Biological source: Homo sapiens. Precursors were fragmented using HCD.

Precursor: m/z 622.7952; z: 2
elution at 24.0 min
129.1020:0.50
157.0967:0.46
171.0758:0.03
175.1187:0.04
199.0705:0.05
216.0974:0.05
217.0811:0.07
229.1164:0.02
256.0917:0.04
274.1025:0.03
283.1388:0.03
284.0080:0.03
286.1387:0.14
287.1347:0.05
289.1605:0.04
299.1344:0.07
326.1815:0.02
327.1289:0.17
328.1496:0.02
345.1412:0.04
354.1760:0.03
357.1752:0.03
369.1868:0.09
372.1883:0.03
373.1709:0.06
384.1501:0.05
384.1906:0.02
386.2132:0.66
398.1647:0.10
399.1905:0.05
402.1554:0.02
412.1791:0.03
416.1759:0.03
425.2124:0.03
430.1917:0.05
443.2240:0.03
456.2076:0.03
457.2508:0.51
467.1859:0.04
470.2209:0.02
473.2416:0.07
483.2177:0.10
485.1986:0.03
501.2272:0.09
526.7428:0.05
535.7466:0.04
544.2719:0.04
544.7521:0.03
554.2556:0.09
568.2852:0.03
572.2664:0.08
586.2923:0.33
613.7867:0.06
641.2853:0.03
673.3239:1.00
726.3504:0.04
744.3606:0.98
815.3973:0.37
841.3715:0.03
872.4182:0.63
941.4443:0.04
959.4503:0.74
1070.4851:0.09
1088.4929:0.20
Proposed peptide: GVESGAASEAPGGR (prob. 99%)
PTMs: none
Theoretical neutral mass: 1243.5793 Da
Explained intensity: 88%
Bond coverage: 11 of 13
Source protein: LBH domain-containing protein 1 (LBHD1, Q9BQE6)
Residues: 217-230
Residues whose order the peaks leave open: G1-V2
Matched peaks:
129.10  a(2)
157.10  b(2)
175.12  y(1)
199.07  internal-ES-H2O
216.10  internal-SGA
217.08  internal-ES
229.12  internal-VE
256.09  internal-ESG-H2O
274.10  internal-ESG
283.14  internal-APGG
286.14  b(3)
287.13  internal-SGAA
289.16  y(3)
345.14  internal-ESGA
369.19  y(4)-NH3
373.17  b(4)
386.21  y(4)
412.18  b(5)-H2O
430.19  b(5)
457.25  y(5)
483.22  b(6)-H2O
501.23  b(6)
535.75  y(12)-H2O++
544.27  a(7)
544.75  y(12)++
554.26  b(7)-H2O
568.29  y(6)-H2O
572.27  b(7)
586.29  y(6)
613.79  prec-H2O++
641.29  b(8)-H2O
673.32  y(7)
726.35  y(8)-H2O
744.36  y(8)
815.40  y(9)
841.37  b(10)-H2O
872.42  y(10)
941.44  y(11)-H2O
959.45  y(11)
1088.49  y(12)